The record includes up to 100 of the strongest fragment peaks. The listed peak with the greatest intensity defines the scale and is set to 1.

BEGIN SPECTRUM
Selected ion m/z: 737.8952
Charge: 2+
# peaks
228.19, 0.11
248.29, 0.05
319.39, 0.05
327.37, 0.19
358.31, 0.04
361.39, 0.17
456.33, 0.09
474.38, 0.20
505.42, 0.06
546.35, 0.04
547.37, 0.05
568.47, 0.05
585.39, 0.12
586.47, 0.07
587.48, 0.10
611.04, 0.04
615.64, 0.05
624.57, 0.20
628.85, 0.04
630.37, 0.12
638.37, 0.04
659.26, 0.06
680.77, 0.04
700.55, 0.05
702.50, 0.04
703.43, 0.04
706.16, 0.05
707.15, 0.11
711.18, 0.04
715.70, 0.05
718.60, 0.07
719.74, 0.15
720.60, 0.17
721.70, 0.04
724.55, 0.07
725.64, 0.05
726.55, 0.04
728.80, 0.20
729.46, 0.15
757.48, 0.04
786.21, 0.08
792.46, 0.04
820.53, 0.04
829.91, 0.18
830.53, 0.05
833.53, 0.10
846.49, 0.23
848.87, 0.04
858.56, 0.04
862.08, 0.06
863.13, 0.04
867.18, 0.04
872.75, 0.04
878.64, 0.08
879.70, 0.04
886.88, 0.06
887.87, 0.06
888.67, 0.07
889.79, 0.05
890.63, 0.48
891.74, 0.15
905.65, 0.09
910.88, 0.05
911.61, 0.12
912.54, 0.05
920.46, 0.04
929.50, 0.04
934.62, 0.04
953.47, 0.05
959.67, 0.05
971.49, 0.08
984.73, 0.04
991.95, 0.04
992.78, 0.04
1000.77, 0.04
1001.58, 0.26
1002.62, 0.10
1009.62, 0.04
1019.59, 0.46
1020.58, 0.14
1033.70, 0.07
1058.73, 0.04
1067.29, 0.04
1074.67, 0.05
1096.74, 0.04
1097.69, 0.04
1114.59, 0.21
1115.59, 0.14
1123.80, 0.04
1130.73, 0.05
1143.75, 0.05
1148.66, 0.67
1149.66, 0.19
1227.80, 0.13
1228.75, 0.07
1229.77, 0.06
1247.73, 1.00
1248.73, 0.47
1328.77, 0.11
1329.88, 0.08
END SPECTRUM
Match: NIVEEGDMIILTK
Estimated confidence: very high
Formula: C64H111N15O22S
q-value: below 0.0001
Observed mass: 1473.776 Da
Order not fixed by the main ion series: N1-I2
Fragment ions:
y_11+ 1247.73
y_10+ 1148.66
y_8+ 890.63
y_11+ isotope 1248.73
y_9+ 1019.59
b_9+ 1001.58
b_10+ 1114.59
p-H2O++ 728.80
y_4+ 474.38
y_11++ 624.57
b_3+ 327.37
y_10+ isotope 1149.66
y_3+ 361.39
y_8+ isotope 891.74
b_10+ isotope 1115.59
y_9+ isotope 1020.58
b_11+ 1227.80
b_5+ 585.39
b_2+ 228.19
b_12+ 1328.77
y_7+ 833.53
y_5+ 587.48
b_4+ 456.33
b_12+ isotope 1329.88
y_6+ 718.60
b_11+ isotope 1228.75
b_5-NH3+ 568.47
y_6-H2O+ 700.55
y_10-H2O+ 1130.73
y_2+ 248.29
b_10-NH3+ 1097.69
b_7+ 757.48

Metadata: The study covers Bathymodiolus thermophilus and Bathymodiolus azoricus. Enzymatic digestion was performed using trypsin. Low-resolution MS/MS; allow 0.5 m/z on fragment masses.